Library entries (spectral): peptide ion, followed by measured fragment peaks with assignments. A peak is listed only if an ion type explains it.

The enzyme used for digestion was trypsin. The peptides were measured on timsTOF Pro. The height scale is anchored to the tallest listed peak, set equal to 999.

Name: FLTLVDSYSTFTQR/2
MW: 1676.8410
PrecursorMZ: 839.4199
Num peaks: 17
233.1640 116 a2
314.2034 134 internal TLV
344.1930 164 b3-H2O
362.2043 335 b3
429.2352 150 internal TLVD
457.2772 407 b4-H2O
551.2950 126 y4
556.3403 165 b5-H2O
574.3571 280 b5
658.8227 254 y11++
709.3476 180 y12++
739.3682 229 y6
830.9046 114 parent-NH3++
902.4388 291 y7
971.4538 100 y8-H2O
1104.4882 999 y9
1203.5569 715 y10
Confidence: 99%

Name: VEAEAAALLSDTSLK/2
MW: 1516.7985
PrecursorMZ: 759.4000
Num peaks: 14
401.1964 104 a4
411.1847 117 b4-H2O
429.1912 385 b4
472.2326 238 a5
500.2325 241 b5
563.2975 140 y5
642.3005 235 b7
650.3289 999 y6
755.3849 104 b8
763.4109 921 y7
876.4951 739 y8
947.5309 638 y9
1089.5986 665 y11
1289.6825 110 y13
Confidence: 99%